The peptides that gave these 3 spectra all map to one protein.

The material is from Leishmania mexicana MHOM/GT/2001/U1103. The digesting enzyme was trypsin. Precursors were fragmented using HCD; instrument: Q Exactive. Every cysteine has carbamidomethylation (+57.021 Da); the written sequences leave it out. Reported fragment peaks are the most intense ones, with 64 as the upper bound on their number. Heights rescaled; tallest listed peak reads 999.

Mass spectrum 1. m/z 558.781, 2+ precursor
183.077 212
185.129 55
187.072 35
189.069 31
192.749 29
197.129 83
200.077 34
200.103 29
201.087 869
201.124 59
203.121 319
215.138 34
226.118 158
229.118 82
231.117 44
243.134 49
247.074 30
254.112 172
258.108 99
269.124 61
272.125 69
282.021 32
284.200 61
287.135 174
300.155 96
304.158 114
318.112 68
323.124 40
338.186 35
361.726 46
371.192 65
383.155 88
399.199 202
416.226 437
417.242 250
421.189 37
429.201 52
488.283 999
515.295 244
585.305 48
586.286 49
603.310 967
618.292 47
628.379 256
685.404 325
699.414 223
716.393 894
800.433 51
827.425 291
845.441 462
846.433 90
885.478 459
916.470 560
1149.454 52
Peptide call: EAAELDALER
Est. probability: 0.99
Explained peaks:
304.158: y2
417.242: y3
488.283: y4
603.310: y5
716.393: y6
845.441: y7
916.470: y8
201.087: b2
272.125: b3
287.135: y2-NH3
585.305: y5-H2O
586.286: y5-NH3
827.425: y7-H2O
183.077: b2-H2O
254.112: b3-H2O
383.155: b4-H2O
185.129: internal-AL
187.072: internal-DA
201.124: internal-LD-CO
215.138: internal-EL-CO
229.118: internal-LD
243.134: internal-EL
300.155: internal-LDA
429.201: internal-AELD

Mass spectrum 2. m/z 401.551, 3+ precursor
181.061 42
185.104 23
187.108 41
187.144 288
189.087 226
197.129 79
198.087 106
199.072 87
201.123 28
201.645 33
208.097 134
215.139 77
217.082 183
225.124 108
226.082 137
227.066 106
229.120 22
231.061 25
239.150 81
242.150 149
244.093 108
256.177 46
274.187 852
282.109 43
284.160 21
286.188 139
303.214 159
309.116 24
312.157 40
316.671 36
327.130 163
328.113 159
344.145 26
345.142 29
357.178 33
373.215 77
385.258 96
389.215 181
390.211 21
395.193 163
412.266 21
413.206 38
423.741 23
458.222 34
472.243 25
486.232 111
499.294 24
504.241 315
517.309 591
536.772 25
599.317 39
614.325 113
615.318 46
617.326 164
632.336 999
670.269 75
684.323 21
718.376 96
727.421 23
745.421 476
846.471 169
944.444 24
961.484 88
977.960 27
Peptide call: LQDTLDDVRK
Est. probability: 0.99
Explained peaks:
303.214: y2
201.645: y3++
517.309: y4
632.336: y5
316.671: y5++
745.421: y6
373.215: y6++
846.471: y7
423.741: y7++
961.484: y8
242.150: b2
357.178: b3
458.222: b4
286.188: y2-NH3
385.258: y3-NH3
499.294: y4-H2O
614.325: y5-H2O
615.318: y5-NH3
472.243: y8-H2O++
536.772: y9-NH3++
225.124: b2-NH3
187.144: internal-TL-CO
189.087: internal-DT-CO
197.129: internal-TL-H2O
199.072: internal-DT-H2O
201.123: internal-LD-CO
215.139: internal-TL
217.082: internal-DT
229.120: internal-LD
231.061: internal-DD
244.093: internal-QD
256.177: internal-VR
327.130: internal-QDT-H2O
344.145: internal-LDD
345.142: internal-QDT
486.232: internal-DDVR

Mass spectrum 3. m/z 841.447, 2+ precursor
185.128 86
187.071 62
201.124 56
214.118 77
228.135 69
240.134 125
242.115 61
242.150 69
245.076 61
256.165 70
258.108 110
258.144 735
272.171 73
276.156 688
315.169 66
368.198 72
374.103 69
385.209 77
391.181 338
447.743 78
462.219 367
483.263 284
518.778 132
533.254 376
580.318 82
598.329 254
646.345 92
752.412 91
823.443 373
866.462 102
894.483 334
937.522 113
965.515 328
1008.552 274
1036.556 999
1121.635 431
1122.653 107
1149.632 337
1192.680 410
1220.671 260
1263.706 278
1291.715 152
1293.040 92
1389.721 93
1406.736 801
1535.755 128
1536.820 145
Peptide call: RPSGLSPGAAAALAADEK
Est. probability: 0.99
Explained peaks:
276.156: y2
391.181: y3
462.219: y4
533.254: y5
646.345: y6
598.329: b6
752.412: b8
823.443: b9
894.483: b10
447.743: b10++
965.515: b11
483.263: b11++
1036.556: b12
518.778: b12++
1149.632: b13
1220.671: b14
1291.715: b15
1406.736: b16
1535.755: b17
258.144: y2-H2O
580.318: b6-H2O
1389.721: b16-NH3
937.522: a11
1008.552: a12
1121.635: a13
1192.680: a14
185.128: internal-AL
187.071: internal-AD
201.124: internal-LS
214.118: internal-AAA
242.115: internal-PSG
245.076: internal-DE
256.165: internal-AAL
258.108: internal-AAD

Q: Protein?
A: Uncharacterized protein (LMXM_31_0360, E9B2F7).

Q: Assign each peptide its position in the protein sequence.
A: EAAELDALER (122-131), LQDTLDDVRK (229-238), RPSGLSPGAAAALAADEK (341-358).

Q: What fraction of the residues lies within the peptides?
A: 38 of its 366 residues (10%).